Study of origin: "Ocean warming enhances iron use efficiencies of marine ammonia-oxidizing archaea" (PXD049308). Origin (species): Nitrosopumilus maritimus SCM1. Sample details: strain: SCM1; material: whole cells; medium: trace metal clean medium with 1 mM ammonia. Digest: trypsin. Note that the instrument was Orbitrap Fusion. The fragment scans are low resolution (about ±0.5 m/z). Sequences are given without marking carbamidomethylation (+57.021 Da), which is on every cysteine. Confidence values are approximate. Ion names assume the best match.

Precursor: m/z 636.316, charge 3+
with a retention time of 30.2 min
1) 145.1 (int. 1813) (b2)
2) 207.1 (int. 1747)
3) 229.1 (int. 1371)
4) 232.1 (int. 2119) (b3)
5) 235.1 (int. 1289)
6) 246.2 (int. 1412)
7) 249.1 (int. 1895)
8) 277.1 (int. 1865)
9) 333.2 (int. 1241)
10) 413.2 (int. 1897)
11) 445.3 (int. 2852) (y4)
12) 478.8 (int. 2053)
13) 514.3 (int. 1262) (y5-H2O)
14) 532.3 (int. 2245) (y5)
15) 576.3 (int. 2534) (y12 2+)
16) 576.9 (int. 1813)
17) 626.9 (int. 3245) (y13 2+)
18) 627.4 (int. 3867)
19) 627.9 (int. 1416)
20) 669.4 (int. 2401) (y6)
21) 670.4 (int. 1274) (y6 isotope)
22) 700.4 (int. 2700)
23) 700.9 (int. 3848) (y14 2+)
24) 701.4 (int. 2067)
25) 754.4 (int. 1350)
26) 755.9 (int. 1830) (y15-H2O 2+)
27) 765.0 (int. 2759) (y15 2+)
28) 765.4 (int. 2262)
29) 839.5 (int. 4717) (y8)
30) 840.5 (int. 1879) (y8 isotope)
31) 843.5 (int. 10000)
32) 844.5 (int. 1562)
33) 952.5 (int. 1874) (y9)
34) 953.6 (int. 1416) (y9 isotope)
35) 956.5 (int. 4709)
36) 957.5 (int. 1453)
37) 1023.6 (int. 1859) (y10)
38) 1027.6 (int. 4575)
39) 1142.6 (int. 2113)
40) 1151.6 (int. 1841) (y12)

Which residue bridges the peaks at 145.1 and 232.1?
Delta = 87.0; match: serine (S) (residue mass 87.0).

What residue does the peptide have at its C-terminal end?
K, lysine.

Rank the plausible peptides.
SGSFEFTGAALGLHSPNSK [confident]

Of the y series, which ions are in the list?
y4, y5, y6, y8, y9, y10, y12, y13, y14 and y15.

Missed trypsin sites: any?
Missed sites: 0.